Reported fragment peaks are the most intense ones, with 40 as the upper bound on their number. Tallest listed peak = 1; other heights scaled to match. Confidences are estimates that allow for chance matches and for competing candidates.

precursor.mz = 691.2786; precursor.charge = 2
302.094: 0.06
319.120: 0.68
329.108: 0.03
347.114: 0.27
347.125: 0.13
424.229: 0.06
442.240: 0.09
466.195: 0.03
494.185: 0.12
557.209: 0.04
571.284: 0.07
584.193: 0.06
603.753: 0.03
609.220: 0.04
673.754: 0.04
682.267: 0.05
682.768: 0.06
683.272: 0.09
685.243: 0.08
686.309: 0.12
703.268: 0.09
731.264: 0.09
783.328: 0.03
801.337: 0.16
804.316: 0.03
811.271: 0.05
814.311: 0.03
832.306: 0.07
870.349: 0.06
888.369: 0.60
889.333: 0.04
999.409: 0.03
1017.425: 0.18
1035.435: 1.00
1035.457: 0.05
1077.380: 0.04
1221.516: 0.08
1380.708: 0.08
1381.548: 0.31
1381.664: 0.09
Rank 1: C[Carbamidomethyl]WFSDDEHTGK
Probability: 99%
Molecular formula: C59H80N16O21S | Calculated mass: 1380.5405 Da | Error: +1.6 ppm | Share of listed intensity explained: 80% | Measured neutral mass: 1380.543 Da | Residues the ladder does not order: T9-K11
Labelled peaks: 1035.435 -> y9 | 319.120 -> a2 | 888.369 -> y8 | 1381.548 -> precursor | 347.114 -> b2 | 1017.425 -> y9-H2O | 801.337 -> y7 | 494.185 -> b3 | 686.309 -> y6 | 442.240 -> y4 | 683.272 -> precursor-NH3^2+ isotope | 1221.516 -> y10 | 571.284 -> y5 | 424.229 -> y4-H2O | 682.768 -> precursor-NH3^2+ | 682.267 -> precursor-H2O^2+ | 811.271 -> b6 | 1077.380 -> b8 | 609.220 -> b10-H2O^2+ | 329.108 -> b2-H2O | 466.195 -> a3 | 783.328 -> y7-H2O

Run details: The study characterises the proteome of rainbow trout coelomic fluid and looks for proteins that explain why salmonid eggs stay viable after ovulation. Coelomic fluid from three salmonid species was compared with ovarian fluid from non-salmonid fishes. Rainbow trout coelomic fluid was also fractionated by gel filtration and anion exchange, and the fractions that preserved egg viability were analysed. Cleaved with trypsin. Instrument used: timsTOF Pro.